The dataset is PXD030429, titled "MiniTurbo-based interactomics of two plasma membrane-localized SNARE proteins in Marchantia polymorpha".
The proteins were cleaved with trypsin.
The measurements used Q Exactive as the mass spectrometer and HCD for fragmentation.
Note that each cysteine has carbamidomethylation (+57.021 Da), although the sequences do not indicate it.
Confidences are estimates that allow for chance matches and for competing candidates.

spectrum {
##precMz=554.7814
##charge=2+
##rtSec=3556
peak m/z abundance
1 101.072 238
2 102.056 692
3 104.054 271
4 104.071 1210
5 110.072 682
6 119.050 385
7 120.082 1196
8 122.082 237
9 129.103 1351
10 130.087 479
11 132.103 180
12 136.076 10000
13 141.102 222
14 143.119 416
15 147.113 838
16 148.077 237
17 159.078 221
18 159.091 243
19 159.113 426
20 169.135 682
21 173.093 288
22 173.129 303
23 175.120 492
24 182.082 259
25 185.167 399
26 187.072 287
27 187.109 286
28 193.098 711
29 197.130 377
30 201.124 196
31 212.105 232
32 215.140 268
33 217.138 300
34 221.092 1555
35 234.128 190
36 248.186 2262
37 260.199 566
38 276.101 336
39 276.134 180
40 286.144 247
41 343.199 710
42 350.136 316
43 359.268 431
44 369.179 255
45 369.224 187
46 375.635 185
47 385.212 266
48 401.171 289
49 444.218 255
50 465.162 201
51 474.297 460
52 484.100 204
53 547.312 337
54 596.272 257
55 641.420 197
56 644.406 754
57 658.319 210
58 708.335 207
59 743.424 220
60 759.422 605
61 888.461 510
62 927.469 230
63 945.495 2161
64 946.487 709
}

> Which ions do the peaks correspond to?
147.113 is y(1) | 260.199 is y(2) | 359.268 is y(3) | 474.297 is y(4) | 644.406 is y(6) | 759.422 is y(7) | 888.461 is y(8) | 945.495 is y(9) | 221.092 is b(2) | 350.136 is b(3) | 465.162 is b(4) | 129.103 is y(1)-H2O | 130.087 is y(1)-NH3 | 927.469 is y(9)-H2O | 193.098 is a(2) | 159.078 is internal-GE-CO | 187.072 is internal-GE | 286.144 is internal-DGI | 385.212 is internal-GIDV | 401.171 is internal-DGID | 102.056 is immonium E | 136.076 is immonium Y

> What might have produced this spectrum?
YGEDGIDVLK
Confidence in the match: confident